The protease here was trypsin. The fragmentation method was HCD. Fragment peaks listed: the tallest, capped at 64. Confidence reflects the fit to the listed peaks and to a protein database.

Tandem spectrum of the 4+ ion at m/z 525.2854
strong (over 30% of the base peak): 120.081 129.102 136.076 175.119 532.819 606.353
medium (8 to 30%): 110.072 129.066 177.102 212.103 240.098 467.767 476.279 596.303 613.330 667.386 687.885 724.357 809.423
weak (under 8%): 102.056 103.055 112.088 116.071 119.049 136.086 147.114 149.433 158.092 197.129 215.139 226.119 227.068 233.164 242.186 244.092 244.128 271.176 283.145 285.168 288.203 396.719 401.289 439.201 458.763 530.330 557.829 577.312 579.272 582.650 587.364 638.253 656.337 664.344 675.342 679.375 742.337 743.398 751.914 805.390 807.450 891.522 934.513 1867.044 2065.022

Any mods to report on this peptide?
Yes, the peptide has cyclisation to pyroglutamate on the N-terminus.

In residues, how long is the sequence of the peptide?
Length: 16 residues.

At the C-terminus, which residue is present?
R, arginine.

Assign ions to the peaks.
102.056: imm E
110.072: imm H
112.088: imm R-NH3
120.081: imm F
136.076: imm Y
158.092: y1-NH3+
175.119: y1+
212.103: a2+
240.098: b2+
242.186: LK internal
244.092: DQ internal
244.128: KD internal
271.176: y2-NH3+
285.168: QR internal
288.203: y2+
401.289: y3+
467.767: y7-NH3++
476.279: y7++
530.330: y4+
532.819: y8++
579.272: b5-NH3+
582.650: y13+++
596.303: b5+
606.353: y9++
667.386: y5+
679.375: y10-NH3++
687.885: y10++
724.357: b6+
743.398: y11-NH3++
751.914: y11++
809.423: y12++
934.513: y7-NH3+

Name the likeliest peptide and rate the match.
#1 (-17.03)-QQLKDQYFLQRHELLR - secure, 99%

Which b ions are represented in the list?
b2, b5 and b6.

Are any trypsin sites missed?
It contains 2, located after K4 and R11.

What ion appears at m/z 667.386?
At m/z 667.386: y5+, corresponding to the last 5 residues (HELLR), charge 1+.

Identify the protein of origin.
Serine/threonine-protein kinase 10 (STK10, O94804), residues 760 to 775.